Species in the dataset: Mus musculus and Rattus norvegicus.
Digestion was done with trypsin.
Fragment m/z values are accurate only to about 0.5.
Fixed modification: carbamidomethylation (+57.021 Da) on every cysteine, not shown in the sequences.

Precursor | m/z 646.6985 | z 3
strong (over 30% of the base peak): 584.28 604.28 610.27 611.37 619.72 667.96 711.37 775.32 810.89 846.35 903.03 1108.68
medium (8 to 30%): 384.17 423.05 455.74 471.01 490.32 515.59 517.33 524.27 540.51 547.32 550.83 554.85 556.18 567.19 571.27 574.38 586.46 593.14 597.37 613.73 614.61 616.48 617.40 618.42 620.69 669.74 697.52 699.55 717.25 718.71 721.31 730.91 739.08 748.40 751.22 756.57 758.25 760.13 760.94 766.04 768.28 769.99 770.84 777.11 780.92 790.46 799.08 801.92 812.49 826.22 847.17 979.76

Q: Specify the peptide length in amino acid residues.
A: Residue count: 19.

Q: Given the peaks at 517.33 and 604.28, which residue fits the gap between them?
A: The separation is 86.95, consistent with serine (S) at residue mass 87.03.

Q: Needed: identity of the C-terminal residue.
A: Aspartate (D)

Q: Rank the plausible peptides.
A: (-17.03)-QAVITKELIEIISGAAALD
Posterior probability: 0.99
Next best: none

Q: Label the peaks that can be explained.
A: 903.03 b18++ | 667.96 b12++ | 711.37 b13++ | 611.37 b11++ | 846.35 b17++ | 810.89 b16++ | 604.28 y7+ | 775.32 b15++ | 1108.68 b10+ | 517.33 y6+ | 490.32 b9++ | 554.85 b10++ | 717.25 y8+ | 979.76 b9+

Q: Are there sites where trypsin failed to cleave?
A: Missed after K6; count 1.